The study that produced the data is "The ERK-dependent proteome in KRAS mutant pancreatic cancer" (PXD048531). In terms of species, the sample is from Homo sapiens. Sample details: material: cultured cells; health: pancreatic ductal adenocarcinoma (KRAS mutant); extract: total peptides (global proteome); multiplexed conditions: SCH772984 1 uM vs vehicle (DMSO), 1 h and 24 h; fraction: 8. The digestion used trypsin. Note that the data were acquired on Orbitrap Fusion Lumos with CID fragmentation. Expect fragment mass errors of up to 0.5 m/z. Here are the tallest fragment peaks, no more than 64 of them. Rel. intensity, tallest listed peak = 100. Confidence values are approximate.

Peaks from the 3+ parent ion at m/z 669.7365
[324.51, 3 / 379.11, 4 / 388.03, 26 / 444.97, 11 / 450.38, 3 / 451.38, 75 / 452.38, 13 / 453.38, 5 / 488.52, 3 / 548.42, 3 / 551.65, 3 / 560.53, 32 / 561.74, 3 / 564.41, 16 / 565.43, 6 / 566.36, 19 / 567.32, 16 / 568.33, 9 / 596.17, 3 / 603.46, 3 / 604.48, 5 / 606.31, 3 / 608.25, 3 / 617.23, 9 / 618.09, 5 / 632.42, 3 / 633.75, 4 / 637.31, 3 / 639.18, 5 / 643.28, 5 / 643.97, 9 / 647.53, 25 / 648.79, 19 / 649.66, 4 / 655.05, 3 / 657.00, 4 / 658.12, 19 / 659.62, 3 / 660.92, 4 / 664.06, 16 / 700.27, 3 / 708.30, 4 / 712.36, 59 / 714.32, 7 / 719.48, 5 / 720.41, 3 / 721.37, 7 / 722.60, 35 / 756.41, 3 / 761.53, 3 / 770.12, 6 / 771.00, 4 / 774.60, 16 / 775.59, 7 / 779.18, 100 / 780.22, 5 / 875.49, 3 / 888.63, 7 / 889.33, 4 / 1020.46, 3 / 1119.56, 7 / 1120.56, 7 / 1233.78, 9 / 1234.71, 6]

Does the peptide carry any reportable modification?
Yes, it is modified: a TMTpro tag on the N-terminus and a TMTpro tag on K13.

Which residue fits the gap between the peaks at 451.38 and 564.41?
Here the gap is 113.03, a match for leucine or isoleucine (L/I) with its residue mass of 113.08.

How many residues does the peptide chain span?
It has 13 residues.

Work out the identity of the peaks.
451.38 [y1 +K(+304.21)] | 564.41 [y2 +I] | 774.60 [y4 +PL] | 388.03 [y4^2] | 888.63 [y5 +N] | 719.48 [b4] | 560.53 [b8^2] | 1233.78 [b9 +N] | 617.23 [b9^2] | 722.60 [b11^2 +PL] | 779.18 [b12^2 +I] | 664.06 [parent-H2O^3] | 452.38 [y1 13C] | 565.43 [y2 13C] | 775.59 [y4 13C] | 1234.71 [b9 13C]

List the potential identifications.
{"(+304.21)-STLIGEDVNPLIK(+304.21)": "99%"}

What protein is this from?
DNA mismatch repair protein Msh3 (MSH3, P20585), residues 337 to 349.

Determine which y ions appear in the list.
y1, y2, y4 and y5.

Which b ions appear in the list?
b4, b8, b9, b11 and b12.